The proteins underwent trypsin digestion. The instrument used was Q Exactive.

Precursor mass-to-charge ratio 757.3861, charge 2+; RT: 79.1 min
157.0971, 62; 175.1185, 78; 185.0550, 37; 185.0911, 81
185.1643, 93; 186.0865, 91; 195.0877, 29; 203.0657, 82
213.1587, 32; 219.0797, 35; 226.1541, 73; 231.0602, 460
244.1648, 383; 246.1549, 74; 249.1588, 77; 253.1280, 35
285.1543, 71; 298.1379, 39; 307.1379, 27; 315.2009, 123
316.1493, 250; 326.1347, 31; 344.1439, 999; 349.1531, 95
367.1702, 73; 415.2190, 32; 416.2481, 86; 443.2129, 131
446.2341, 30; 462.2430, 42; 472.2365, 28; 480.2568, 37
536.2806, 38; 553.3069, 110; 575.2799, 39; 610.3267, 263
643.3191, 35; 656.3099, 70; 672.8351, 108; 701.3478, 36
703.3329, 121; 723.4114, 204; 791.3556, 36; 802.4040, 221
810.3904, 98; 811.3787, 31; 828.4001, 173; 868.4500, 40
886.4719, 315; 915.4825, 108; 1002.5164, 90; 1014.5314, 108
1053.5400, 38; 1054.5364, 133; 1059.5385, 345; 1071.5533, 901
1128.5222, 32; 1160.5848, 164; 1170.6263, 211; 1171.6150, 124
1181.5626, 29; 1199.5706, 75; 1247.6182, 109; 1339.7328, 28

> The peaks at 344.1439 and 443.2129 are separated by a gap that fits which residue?
Delta = 99.0690; match: valine (V) (residue mass 99.0684).

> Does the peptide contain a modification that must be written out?
No.

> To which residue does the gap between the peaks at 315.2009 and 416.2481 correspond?
Gap: 101.0472 | Match: threonine (T) | Residue mass: 101.0477

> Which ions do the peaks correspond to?
157.0971: int VG
185.1643: int LV-CO
186.0865: int GQ
195.0877: int GH
203.0657: a2
213.1587: int LV
226.1541: y2-H2O
231.0602: b2
244.1648: y2
285.1543: int VGQ
315.2009: y3
316.1493: a3
326.1347: b3-H2O
344.1439: b3
367.1702: int GHTA
415.2190: a4
416.2481: y4
443.2129: b4
536.2806: y10++
553.3069: y5
610.3267: y6
723.4114: y7
791.3556: b7
886.4719: y8
1014.5314: y9
1053.5400: y10-H2O
1054.5364: y10-NH3
1071.5533: y10
1170.6263: y11
1181.5626: b11-H2O
1199.5706: b11

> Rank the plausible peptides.
1. DDLVGQYIGHTAPK (very strong)

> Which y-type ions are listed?
y2, y3, y4, y5, y6, y7, y8, y9, y10 and y11.